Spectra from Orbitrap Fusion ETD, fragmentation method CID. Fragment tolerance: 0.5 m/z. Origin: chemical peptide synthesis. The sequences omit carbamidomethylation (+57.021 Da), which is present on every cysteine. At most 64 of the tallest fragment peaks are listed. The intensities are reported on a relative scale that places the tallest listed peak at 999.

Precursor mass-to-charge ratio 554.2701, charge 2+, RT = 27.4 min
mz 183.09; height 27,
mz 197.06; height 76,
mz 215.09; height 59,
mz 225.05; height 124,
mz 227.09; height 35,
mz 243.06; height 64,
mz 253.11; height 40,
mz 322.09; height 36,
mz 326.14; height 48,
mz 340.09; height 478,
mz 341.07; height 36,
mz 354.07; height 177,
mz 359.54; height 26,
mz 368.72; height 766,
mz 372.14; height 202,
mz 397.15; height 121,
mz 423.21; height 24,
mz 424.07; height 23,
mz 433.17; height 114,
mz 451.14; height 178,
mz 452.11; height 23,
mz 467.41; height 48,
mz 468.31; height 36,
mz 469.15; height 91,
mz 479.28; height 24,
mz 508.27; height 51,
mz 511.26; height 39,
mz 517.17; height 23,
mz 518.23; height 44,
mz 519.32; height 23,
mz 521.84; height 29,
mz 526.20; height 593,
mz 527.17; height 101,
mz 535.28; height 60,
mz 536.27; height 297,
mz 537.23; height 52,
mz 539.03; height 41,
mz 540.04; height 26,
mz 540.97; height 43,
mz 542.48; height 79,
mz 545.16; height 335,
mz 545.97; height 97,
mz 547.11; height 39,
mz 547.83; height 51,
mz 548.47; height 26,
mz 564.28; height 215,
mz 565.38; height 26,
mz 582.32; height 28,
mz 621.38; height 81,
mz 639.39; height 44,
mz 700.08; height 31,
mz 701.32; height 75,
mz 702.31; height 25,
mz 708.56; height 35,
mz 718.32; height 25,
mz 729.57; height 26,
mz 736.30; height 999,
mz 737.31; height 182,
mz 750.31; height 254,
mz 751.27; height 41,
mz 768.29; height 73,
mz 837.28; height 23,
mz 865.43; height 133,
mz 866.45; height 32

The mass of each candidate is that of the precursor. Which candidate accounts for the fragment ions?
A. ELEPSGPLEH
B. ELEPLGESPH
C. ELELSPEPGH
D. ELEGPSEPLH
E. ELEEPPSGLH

ELEPLGESPH, labeled B.

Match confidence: 0.99
Annotation: 736.30 [y7] | 368.72 [y7²⁺] | 526.20 [y5] | 340.09 [y3] | 545.16 [precursor-H2O²⁺] | 750.31 [b7-H2O] | 564.28 [b5-H2O] | 372.14 [b3] | 737.31 [y7 iso1] | 451.14 [b4-H2O or y4-H2O] | 354.07 [b3-H2O] | 865.43 [y8] | 225.05 [b2-H2O] | 433.17 [y8²⁺] | 527.17 [y5 iso1] | 469.15 [y4 or b4] | 621.38 [b6-H2O or y6-H2O] | 768.29 [b7] | 243.06 [b2] | 215.09 [a2] | 751.27 [b7-H2O iso1] | 253.11 [y2] | 322.09 [y3-H2O] | 866.45 [y8 iso1] | 582.32 [b5] | 565.38 [b5-H2O iso1] | 718.32 [y7-H2O] | 837.28 [b8-H2O]